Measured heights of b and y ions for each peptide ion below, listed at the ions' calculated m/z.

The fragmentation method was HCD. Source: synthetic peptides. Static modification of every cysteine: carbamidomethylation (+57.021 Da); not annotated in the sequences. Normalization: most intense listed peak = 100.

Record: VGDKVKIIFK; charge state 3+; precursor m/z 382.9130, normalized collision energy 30
• 147.113 30 (y1)
• 157.097 4 (b2)
• 294.181 36 (y2)
• 370.737 3 (b7²⁺)
• 400.219 25 (b4)
• 407.265 17 (y3)
• 438.307 25 (y7²⁺)
• 495.821 11 (y8²⁺)
• 499.287 5 (b5)
• 520.349 10 (y4)
• 524.332 100 (y9²⁺)
• 627.382 4 (b6)
• 648.444 30 (y5)
• 747.513 21 (y6)

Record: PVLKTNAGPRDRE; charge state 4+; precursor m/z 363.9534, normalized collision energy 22
• 197.128 13 (b2)
• 304.162 9 (y2)
• 365.186 13 (y6²⁺)
• 381.867 22 (y10³⁺)
• 383.884 9 (b11³⁺)
• 400.704 17 (y7²⁺)
• 419.562 87 (y11³⁺)
• 452.585 100 (y12³⁺)
• 457.726 22 (y8²⁺)
• 508.249 74 (y9²⁺)
• 572.297 74 (y10²⁺)
• 628.839 17 (y11²⁺)

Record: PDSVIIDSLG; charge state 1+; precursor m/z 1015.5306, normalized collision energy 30
• 213.087 15 (b2)
• 300.119 44 (b3)
• 399.187 100 (b4)
• 512.271 77 (b5)
• 625.356 22 (b6)
• 740.383 19 (b7)
• 827.415 10 (b8)

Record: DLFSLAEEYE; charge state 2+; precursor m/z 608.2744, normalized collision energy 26
• 148.060 100 (y1)
• 229.118 35 (b2)
• 311.124 74 (y2)
• 376.187 10 (b3)
• 440.166 10 (y3)
• 463.219 14 (b4)
• 569.209 8 (y4)
• 576.303 11 (b5)
• 640.246 10 (y5)
• 647.340 13 (b6)
• 776.383 13 (b7)
• 840.362 8 (y7)
• 905.425 19 (b8)
• 987.431 6 (y8)
• 1068.488 5 (b9)